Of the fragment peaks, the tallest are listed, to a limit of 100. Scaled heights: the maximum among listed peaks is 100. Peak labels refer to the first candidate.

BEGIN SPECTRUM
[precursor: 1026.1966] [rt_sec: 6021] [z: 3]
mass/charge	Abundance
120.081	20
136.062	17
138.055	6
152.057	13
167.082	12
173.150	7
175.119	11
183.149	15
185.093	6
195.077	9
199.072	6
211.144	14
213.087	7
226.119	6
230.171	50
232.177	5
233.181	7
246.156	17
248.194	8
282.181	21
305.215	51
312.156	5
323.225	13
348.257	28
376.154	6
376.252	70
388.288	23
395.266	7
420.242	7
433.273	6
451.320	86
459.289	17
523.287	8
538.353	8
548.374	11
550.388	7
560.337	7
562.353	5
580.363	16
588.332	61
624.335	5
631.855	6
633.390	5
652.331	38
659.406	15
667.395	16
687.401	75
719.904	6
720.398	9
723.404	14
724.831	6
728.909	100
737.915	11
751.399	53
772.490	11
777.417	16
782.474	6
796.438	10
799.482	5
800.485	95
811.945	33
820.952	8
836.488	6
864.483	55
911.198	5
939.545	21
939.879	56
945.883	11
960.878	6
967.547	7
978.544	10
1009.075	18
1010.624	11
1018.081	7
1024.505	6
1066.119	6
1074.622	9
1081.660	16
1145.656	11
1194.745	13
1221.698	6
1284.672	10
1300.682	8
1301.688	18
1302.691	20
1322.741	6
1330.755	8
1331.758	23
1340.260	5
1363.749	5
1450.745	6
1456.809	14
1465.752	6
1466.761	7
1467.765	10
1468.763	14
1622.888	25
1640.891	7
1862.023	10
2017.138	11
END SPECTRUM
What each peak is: 282.181 is internal PLA, 305.215 is intact tag, 348.257 is a1, 376.154 is internal M[Oxidation]EV, 376.252 is b1, 395.266 is internal LPLA, 451.320 is y1, 459.289 is b2-CH4SO, 523.287 is b2, 562.353 is y2-H2O, 580.363 is y2, 588.332 is b3-CH4SO, 624.335 is a3, 631.855 is y8-H3PO4^2, 652.331 is b3, 667.395 is y3, 687.401 is b4-CH4SO, 723.404 is a4, 728.909 is y10-H3PO4^2, 751.399 is b4, 796.438 is y4, 800.485 is b5-CH4SO, 836.488 is a5, 864.483 is b5, 978.544 is y6-H3PO4, 1010.624 is b7-CH4SO, 1074.622 is b7, 1081.660 is b8-CH4SO, 1145.656 is b8, 1194.745 is b9-CH4SO, 1456.809 is y10-H3PO4
Candidate sequences: {"[TMTpro]-AM[Oxidation]EVLPLALPS[Phospho]PPRQLS[Phospho]ESEK[TMTpro]": 0.99}
Molecular formula: C117[13C]14H222N28[15N]4O45P2S
Backbone bonds with an ion: 11 of 20
From protein: ATPase family, AAA domain containing 2B (Atad2b, E9Q166)
Residues: 931-951
Species: Mus musculus

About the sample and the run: The sample was taken from Mus musculus. Experimental condition: run type: fraction series; material: leukemia cells from xenograft; health: CRLF2-rearranged Ph-like B-cell acute lymphoblastic leukemia; treatment: ruxolitinib in vivo; extract: TiO2 phosphopeptide enrichment; mixed channels: ruxolitinib 0, 3, 7, 28, 56 days in two xenograft models; fraction: 4. Digestion: trypsin. Tandem mass spectra were obtained on Q Exactive HF by means of HCD fragmentation.